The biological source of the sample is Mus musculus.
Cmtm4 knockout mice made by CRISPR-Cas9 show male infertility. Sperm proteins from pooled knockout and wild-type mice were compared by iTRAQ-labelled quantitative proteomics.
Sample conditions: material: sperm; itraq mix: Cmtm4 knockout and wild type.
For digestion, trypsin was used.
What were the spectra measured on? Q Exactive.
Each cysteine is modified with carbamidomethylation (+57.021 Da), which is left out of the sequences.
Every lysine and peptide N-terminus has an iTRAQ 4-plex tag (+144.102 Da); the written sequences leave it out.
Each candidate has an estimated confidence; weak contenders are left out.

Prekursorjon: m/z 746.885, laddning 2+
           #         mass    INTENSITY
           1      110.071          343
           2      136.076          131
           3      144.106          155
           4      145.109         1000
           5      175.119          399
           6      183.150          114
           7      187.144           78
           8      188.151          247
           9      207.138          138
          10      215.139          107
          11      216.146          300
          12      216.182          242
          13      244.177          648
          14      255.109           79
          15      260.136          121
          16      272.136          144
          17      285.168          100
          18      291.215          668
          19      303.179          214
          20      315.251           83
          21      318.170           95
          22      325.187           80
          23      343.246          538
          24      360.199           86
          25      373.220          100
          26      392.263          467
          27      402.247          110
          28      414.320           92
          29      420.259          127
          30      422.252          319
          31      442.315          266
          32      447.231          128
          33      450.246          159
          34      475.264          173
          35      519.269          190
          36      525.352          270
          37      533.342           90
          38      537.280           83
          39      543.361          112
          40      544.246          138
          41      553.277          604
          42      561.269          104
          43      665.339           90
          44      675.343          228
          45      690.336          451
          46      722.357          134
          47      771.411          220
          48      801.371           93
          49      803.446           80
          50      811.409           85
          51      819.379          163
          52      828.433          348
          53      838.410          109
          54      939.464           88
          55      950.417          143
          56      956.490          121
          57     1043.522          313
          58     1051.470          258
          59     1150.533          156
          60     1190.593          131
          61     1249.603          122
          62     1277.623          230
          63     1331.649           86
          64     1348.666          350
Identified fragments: y1 (175.119); y3 (360.199); y4 (447.231); y5 (561.269); y7 (771.411); y8 (828.433); y9 (956.490); y10 (1043.522); y11 (1190.593); y12 (1277.623); b1 (216.146); b2 (303.179); b3 (450.246); b4 (537.280); b5 (665.339); b6 (722.357); y2-NH3 (272.136); y5-NH3 (544.246); y8-NH3 (811.409); y9-NH3 (939.464); b2-H2O (285.168); b4-H2O (519.269); a1 (188.151); a3 (422.252); int PIN (325.187); tag ion (145.109)
Best candidate: ASFSQGPINSANR (prob. 99%)
Elemental formula: C60[13C]3H101N20[15N]O21; Share of listed intensity explained: 40%; Bonds covered: 10 of 12; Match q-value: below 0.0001; Order not shown by the fragments: P7-I8, A11-N12